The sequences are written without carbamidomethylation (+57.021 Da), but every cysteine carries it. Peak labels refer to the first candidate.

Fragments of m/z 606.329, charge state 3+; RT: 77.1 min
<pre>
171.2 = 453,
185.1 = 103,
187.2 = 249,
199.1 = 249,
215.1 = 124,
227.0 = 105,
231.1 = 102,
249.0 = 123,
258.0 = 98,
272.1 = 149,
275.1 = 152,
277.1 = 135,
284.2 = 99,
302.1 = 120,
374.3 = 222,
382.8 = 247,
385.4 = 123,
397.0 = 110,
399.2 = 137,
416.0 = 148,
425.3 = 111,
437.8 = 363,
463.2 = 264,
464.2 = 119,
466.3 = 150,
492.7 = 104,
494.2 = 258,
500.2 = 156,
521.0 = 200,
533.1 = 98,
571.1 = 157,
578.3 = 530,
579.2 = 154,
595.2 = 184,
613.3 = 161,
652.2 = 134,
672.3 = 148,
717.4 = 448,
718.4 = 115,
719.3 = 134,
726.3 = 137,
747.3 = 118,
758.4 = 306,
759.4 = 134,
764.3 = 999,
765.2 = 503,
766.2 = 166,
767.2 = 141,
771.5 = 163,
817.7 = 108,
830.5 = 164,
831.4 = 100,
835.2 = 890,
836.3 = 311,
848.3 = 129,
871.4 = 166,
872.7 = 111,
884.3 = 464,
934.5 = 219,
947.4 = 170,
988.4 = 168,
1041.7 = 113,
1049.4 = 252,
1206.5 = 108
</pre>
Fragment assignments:
mz,ion
275.1,y2+
717.4,y6+
830.5,y7+
416.0,y7++
521.0,y9++
578.3,y10++
835.2,y15++
277.1,b2+
437.8,b8++
494.2,b9++
249.0,a2+
718.4,y6+ M+1
831.4,y7+ M+1
Candidate: M[Oxidation]EANLSDPLILITDKK (confidence 0.99)
Formula: C79H137N19O27S; Theoretical neutral mass: 1815.9652 Da; Share of listed intensity explained: 27%; Bonds covered: 8 of 15; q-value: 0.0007; From protein: Chaperonin GroEL (groEL, D6GT67); Protein's organism: Filifactor alocis

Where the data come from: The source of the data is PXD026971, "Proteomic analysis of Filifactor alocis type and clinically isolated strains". The sample comes from Filifactor alocis. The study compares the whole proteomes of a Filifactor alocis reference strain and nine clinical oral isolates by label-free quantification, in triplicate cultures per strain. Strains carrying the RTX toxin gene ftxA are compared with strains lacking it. The sample: material: cells; medium: fastidious anaerobe agar; time: 3 days; extract: tryptic digest (PreOmics iST). Protease for the digest: trypsin. Tandem mass spectra were obtained on Orbitrap Fusion by means of HCD fragmentation. The fragment scans are low resolution (about ±0.5 m/z).